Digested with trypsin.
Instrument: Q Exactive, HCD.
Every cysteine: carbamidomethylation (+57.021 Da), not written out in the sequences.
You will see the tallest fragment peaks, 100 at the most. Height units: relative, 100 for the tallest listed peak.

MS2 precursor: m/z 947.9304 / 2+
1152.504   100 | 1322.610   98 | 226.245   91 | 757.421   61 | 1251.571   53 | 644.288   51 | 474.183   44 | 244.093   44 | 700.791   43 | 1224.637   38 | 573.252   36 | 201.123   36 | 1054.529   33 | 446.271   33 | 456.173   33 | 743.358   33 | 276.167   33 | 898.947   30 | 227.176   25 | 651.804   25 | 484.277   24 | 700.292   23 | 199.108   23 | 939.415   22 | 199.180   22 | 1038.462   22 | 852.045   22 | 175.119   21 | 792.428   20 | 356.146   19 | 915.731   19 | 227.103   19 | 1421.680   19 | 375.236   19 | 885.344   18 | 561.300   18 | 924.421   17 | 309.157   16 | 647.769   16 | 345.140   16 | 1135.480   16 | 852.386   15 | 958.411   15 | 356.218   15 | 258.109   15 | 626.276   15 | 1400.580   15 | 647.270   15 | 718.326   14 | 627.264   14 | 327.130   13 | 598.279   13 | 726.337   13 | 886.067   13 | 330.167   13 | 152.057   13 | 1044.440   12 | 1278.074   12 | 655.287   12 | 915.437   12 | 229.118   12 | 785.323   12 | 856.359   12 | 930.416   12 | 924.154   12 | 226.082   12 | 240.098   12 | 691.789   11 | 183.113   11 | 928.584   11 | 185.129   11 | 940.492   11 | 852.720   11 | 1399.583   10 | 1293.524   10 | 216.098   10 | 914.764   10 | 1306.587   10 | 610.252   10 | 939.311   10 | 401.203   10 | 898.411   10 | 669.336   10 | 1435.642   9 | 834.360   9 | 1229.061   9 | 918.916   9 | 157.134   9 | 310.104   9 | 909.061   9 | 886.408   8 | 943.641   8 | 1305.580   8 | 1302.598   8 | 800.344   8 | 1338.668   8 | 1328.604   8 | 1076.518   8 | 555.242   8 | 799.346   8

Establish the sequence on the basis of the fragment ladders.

The precursor m/z of 947.9304 at charge 2+ translates to a neutral mass of 1893.846 Da.

y ladder, starting at 19.018 for water plus a proton, read from the C-terminus:
y1 175.119: +156.101 = R
y2 276.167: +101.048 = T
y3 375.236: +99.069 = V
y4 446.271: +71.035 = A
y5 561.300: +115.029 = D
y7 757.421: +196.121 = perhaps P + V (order unknown)
y8 924.421: +167.000 = S(+79.97)
y9 1038.462: +114.041 = N
y10 1152.504: +114.042 = N
y11 1251.571: +99.067 = V
y12 1322.610: +71.039 = A
y13 1421.680: +99.070 = V
Gap from the last y ion to MH+: 473.17 = unidentified residues

Reading the b ions from the N-terminus, with a proton (1.007) as the start:
b2 244.093: +243.086 = perhaps D + Q, or E + N, or G + W (order unknown)
b3 345.140: +101.047 = T
b4 474.183: +129.043 = E
b5 573.252: +99.069 = V
b6 644.288: +71.036 = A
b7 743.358: +99.070 = V

Result: [gap 243.086]TEVAVNNS[Phospho][gap 196.121]DAVTR, incomplete where a mass is shown.

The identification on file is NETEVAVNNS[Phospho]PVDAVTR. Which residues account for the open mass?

Gap 243.086 -> NE (243.086)
Gap 196.121 -> PV (196.121)
Calculated mass 1893.847 Da; observed 1893.846 Da.

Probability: 99%
Peaks accounted for: y10 (1152.50); y12 (1322.61); y7 (757.42); y11 (1251.57); b6 (644.29); b4 (474.18); b2 (244.09); y12-H3PO4 (1224.64); b5 (573.25); int VT (201.12); y10-H3PO4 (1054.53); y4 (446.27); b4-H2O (456.17); b7 (743.36); y2 (276.17); precursor-H3PO4++ (898.95); precursor-NH3++ (939.42); y9 (1038.46); y1 (175.12); y13 (1421.68); y3 (375.24); y5 (561.30); y8 (924.42); b3 (345.14); y10-NH3 (1135.48); b6-H2O (626.28); b6-NH3 (627.26); b3-H2O (327.13); b7-NH3 (726.34); int TEV (330.17); int EV (229.12); b2-H2O (226.08); int VT-H2O (183.11); y9-H3PO4 (940.49); a2 (216.10); y12-NH3 iso1 (1306.59); int TEVA (401.20); y12-NH3 (1305.58); b5-H2O (555.24)